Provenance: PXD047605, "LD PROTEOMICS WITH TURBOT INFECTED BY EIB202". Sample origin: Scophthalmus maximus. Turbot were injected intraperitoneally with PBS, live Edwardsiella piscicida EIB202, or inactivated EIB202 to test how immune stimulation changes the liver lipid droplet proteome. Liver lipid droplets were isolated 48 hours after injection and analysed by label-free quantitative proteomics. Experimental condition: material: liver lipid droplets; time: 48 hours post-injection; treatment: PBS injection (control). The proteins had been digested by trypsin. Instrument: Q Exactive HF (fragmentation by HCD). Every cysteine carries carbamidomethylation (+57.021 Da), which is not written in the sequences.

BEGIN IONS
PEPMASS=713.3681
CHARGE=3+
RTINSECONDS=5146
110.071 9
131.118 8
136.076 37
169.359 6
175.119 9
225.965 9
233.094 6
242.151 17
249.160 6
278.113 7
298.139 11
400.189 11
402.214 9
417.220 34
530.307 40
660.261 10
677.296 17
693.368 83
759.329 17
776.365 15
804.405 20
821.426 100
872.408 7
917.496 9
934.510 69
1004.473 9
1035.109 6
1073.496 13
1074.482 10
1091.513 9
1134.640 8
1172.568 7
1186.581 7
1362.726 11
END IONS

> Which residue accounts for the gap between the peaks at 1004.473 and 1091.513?
The gap amounts to 87.040; the matching residue is serine (S) at residue mass 87.032.

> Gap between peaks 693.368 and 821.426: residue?
The interval measures 128.058 and matches glutamine (Q), residue mass 128.059.

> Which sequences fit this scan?
YNDGNLVLDSILQYINQR [99%]

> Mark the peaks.
821.43 -> y6 | 693.37 -> y5 | 934.51 -> y7 | 530.31 -> y4 | 136.08 -> Y immonium | 417.22 -> y3 | 804.41 -> y6-17 | 242.15 -> internal-LQ | 759.33 -> b7-17 | 677.30 -> b6 | 776.37 -> b7 | 1073.50 -> b10-18 | 400.19 -> y3-17 | 1362.73 -> y11 | 660.26 -> b6-17 | 1074.48 -> b10-17 | 1091.51 -> b10 | 917.50 -> y7-17 | 1004.47 -> b9 | 175.12 -> y1 | 1134.64 -> y9 | 278.11 -> b2 | 1186.58 -> b11-18 | 872.41 -> b8-17

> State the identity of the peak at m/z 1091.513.
It is b10 at m/z 1091.513: the first 10 residues (YNDGNLVLDS), charge 1+.

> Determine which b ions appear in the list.
b2, b6, b7, b9 and b10.

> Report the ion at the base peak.
The signal at m/z 821.426 corresponds to y6, namely the last 6 residues (QYINQR), charge 1+.

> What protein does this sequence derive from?
Calcium-transporting ATPase (F2P81_018841, A0A6A4S3E5), residues 1468 to 1485 (shared; other genes: 2).